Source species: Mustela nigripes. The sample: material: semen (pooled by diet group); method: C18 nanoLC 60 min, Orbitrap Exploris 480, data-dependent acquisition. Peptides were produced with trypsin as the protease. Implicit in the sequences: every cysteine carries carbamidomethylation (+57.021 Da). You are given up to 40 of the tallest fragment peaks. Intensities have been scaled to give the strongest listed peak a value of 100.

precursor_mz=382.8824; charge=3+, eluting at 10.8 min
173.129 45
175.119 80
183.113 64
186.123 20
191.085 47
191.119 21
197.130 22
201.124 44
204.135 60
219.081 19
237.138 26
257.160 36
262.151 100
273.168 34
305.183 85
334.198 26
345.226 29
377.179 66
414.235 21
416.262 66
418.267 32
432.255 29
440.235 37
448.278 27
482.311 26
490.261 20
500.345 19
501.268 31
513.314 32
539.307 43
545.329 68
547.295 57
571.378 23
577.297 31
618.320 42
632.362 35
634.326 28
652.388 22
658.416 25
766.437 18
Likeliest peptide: KGVEYGPAAVR [strong]
PTMs: none
Precursor error: +5.3 ppm
Share of listed intensity explained: 22%
Bonds covered: 7 of 10
Measured neutral mass: 1145.625 Da
Order taken from the database: K1-G2, V3-E4, A9-V10
Ion assignments: y1 = 175.12; y4 = 416.26; y5 2+ = 257.16; y5 = 513.31; b5 = 577.30; y3 = 345.23; b6 = 634.33; b4 = 414.24; b2 = 186.12